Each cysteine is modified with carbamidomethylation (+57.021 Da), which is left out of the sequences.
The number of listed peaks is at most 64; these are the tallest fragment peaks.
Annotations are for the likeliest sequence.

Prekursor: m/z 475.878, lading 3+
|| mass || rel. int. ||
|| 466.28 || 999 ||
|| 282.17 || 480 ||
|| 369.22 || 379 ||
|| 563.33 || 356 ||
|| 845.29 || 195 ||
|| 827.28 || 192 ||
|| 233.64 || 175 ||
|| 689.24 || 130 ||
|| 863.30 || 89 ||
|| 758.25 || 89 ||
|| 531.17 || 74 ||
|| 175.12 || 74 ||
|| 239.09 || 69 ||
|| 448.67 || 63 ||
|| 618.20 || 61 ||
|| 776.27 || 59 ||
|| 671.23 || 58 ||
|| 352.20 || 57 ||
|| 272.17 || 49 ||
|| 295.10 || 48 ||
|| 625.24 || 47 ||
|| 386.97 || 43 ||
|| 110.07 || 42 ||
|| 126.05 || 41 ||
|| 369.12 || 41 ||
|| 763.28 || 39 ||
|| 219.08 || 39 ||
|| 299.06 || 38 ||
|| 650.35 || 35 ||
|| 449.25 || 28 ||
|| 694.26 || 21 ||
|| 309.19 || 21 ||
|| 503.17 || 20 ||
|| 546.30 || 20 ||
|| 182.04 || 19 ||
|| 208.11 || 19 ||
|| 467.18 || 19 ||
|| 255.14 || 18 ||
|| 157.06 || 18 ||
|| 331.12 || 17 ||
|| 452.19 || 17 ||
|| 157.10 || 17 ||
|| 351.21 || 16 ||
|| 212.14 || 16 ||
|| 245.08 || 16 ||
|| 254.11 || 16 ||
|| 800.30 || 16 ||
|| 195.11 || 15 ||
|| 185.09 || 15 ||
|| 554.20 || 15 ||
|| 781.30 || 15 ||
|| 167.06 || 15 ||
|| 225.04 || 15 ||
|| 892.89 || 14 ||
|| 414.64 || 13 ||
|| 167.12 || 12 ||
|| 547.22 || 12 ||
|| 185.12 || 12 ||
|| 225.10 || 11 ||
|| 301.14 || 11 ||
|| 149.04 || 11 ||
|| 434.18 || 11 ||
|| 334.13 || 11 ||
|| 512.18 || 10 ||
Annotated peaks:
175.12  y(1)+ +R
272.17  y(2)+ +P
369.22  y(3)+ +P
185.12  y(3)++
466.28  y(4)+ +P
233.64  y(4)++
563.33  y(5)+ +P
282.17  y(5)++
650.35  y(6)+ +S
531.17  b(4)+
618.20  b(5)+ +S
689.24  b(6)+ +A
776.27  b(7)+ +S
863.30  b(8)+ +S
255.14  y(2)-NH3+
351.21  y(3)-H2O+
352.20  y(3)-NH3+
449.25  y(4)-NH3+
546.30  y(5)-NH3+
554.20  b(5)-CH4SO+
625.24  b(6)-CH4SO+
671.23  b(6)-H2O+
758.25  b(7)-H2O+
845.29  b(8)-H2O+
219.08  a(2)+
503.17  a(4)+
157.10  internal SP-CO
167.12  internal PP-CO
185.09  internal SP
195.11  internal PP
225.10  internal HS
110.07  immonium H
Peptide matches:
- DMM[+15.9949]HSASSPPPPR	moderate, 70%
- DM[+15.9949]MHSASSPPPPR	very weak, 30%
These differ only in where the modification sits.
Source protein: Interleukin-12 receptor subunit beta-2 (IL12RB2, Q99665); Location: 742-754; Organism: Homo sapiens; Precursor neutral mass: 1424.612 Da

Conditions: The sample comes from Homo sapiens. Protease used: trypsin. MS2 fragmentation method: HCD.